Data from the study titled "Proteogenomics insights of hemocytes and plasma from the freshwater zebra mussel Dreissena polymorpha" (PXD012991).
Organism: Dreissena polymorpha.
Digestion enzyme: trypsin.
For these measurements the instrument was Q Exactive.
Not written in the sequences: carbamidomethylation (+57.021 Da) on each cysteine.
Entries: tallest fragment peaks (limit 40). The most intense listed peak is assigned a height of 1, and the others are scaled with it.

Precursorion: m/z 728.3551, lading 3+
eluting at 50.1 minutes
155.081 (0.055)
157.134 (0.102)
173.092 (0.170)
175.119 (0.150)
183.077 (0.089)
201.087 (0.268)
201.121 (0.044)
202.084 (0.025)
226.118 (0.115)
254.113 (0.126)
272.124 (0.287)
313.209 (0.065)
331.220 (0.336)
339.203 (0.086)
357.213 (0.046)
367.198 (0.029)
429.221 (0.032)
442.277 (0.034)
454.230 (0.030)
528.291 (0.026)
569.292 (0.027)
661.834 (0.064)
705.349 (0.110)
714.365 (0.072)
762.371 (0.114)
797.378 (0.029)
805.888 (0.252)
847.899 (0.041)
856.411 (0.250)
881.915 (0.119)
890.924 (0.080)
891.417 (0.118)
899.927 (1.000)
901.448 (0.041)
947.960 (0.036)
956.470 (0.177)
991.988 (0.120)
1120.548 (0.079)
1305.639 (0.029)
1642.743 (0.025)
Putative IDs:
- EAAISTSNSGQGYSVWVDRR (0.99)
PTMs: none; Matched intensity: 86%; Bonds covered: 11 of 19; Protein match: Glucosylceramidase (DPMN_085471, A0A9D4BLY6); Protein's organism: Dreissena polymorpha; Observed mass: 2182.043 Da; Order taken from the database: E1-A2, G10-Q11, G12-D18
Assignments:
mz,ion
173.092,a2
175.119,y1
183.077,b2-H2O
201.087,b2
202.084,internal-SN
254.113,b3-H2O
272.124,b3
313.209,y2-H2O
331.220,y2
367.198,b4-H2O
429.221,y3-NH3
454.230,b5-H2O
528.291,y4-NH3
569.292,y9++
661.834,y11++
705.349,y12++
714.365,y5-NH3
762.371,y13++
797.378,y14-NH3++
805.888,y14++
847.899,y15-NH3++
856.411,y15++
890.924,y16-H2O++
891.417,y16-NH3++
899.927,y16++
947.960,y17-NH3++
956.470,y17++
991.988,y18++
1120.548,y9-NH3
1305.639,y11-NH3